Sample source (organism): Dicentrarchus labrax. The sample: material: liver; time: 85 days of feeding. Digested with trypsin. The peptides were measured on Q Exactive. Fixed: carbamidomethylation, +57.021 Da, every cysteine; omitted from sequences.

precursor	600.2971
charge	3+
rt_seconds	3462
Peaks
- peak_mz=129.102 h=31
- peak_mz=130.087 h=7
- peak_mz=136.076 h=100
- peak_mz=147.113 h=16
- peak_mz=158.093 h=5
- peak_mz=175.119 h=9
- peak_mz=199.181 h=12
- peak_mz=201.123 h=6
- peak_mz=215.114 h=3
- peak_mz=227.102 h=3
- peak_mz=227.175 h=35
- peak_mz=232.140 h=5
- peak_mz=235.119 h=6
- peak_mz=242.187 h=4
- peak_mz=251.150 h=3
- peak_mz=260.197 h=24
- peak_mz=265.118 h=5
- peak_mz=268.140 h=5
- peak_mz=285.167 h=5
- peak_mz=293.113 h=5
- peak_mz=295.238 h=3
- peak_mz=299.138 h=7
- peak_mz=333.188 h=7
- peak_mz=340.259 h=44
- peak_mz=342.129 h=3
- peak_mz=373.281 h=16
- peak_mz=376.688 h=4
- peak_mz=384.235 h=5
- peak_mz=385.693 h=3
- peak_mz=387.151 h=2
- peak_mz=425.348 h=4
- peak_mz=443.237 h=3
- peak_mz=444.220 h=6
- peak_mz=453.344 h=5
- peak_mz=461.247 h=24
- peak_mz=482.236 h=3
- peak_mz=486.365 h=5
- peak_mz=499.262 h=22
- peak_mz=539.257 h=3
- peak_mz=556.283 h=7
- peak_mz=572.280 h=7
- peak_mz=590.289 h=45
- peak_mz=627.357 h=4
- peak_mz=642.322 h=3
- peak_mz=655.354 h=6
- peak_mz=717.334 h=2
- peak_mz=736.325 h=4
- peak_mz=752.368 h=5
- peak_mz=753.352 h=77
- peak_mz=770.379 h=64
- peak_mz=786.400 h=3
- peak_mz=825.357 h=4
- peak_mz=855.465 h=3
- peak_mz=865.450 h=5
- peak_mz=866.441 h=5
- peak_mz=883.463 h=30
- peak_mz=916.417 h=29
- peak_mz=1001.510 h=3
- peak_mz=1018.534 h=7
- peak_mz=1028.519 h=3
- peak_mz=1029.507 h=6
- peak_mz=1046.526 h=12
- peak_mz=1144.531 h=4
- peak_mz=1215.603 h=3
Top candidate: QRVN(+0.98)GVDLYYEQTGR
Confidence: near certain
Formula: C77H119N23O27 | Precursor error: +2.7 ppm | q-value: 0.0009 | From protein: AB hydrolase-1 domain-containing protein (bphl, A0A8P4G775) | Protein positions: 36-50 | Organism: Dicentrarchus labrax | Neutral mass: 1797.869 Da | Stretches of unproven order: Q1-R2
Peak labels:
- 136.076: imm Y
- 158.093: y1-NH3
- 175.119: y1
- 215.114: y2-NH3
- 232.140: y2
- 265.118: internal YE-CO
- 268.140: b2-NH3
- 285.167: b2
- 293.113: internal YE
- 333.188: y3
- 376.688: b7-H2O 2+
- 384.235: b3
- 385.693: b7 2+
- 387.151: internal N(+0.98)GVD
- 443.237: y4-H2O
- 444.220: y4-NH3
- 461.247: y4
- 482.236: b4-NH3
- 499.262: b4
- 539.257: b5-NH3
- 556.283: b5
- 572.280: y5-H2O
- 590.289: y5
- 627.357: a6
- 655.354: b6
- 736.325: y6-NH3
- 752.368: b7-H2O
- 753.352: y6
- 770.379: b7
- 855.465: a8
- 865.450: b8-H2O
- 866.441: b8-NH3
- 883.463: b8
- 916.417: y7
- 1018.534: a9
- 1028.519: b9-H2O
- 1029.507: y8
- 1046.526: b9
- 1144.531: y9